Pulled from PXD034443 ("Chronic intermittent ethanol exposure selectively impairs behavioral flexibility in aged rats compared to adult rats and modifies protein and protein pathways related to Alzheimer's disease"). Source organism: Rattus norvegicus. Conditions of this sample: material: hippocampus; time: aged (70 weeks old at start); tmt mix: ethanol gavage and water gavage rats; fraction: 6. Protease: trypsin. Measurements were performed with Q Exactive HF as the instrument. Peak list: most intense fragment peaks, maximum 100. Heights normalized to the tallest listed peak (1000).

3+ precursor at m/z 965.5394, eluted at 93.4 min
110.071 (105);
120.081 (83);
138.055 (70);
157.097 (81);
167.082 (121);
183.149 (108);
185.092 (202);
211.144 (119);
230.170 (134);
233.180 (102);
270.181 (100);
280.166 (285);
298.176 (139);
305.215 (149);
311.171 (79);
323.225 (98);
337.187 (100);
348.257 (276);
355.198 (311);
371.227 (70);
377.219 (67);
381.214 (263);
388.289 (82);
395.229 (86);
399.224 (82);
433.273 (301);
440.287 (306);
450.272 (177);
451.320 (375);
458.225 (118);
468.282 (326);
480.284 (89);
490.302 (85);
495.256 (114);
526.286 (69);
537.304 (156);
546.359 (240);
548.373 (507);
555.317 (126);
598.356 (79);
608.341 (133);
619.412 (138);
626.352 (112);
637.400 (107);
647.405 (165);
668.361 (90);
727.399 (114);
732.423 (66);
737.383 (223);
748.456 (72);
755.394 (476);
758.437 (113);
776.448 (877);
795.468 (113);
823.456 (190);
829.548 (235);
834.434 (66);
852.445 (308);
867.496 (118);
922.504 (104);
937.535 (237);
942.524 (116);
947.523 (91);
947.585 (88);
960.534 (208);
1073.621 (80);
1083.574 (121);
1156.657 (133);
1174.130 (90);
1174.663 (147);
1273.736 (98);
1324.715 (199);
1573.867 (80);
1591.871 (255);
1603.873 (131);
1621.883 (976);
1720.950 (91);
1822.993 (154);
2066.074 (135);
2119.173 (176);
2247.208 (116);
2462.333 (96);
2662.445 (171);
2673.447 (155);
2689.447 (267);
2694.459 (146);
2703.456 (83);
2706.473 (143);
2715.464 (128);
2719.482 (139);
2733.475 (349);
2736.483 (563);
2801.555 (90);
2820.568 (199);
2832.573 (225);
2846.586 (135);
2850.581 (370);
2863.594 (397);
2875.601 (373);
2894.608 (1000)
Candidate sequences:
1. [+304.2071]-QITEPSITVPSIGLSAEPLAPK[+304.2071] plus a calcium ion in place of two protons (+37.947 Da), site not determined - 90%
Source protein: Microtubule-associated protein 2 (Map2, P15146)
Location: 239-260
Precursor neutral mass: 2893.596 Da
Interpreted peaks: int PSI-H2O 280.166; int PSI 298.176; intact tag 305.215; int PSIG 355.198; int SIGL 371.227; int PSIT 399.224; b_1 433.273; y_1 451.320; int PSIGL 468.282; b_2 546.359; y_2 548.373; int PSIGLS 555.317; y_3 619.412; b_3 647.405; a_4 748.456; b_4-H2O 758.437; b_4 776.448; y_5 829.548; b_6-H2O 942.524; b_6 960.534; b_7 1073.621; b_8-H2O 1156.657; b_8 1174.663; b_9 1273.736; y_10 1324.715; y_13-H2O 1603.873; y_13 1621.883; y_14 1720.950; b_17 2066.074; y_18 2119.173; y_21 2462.333; p 2894.608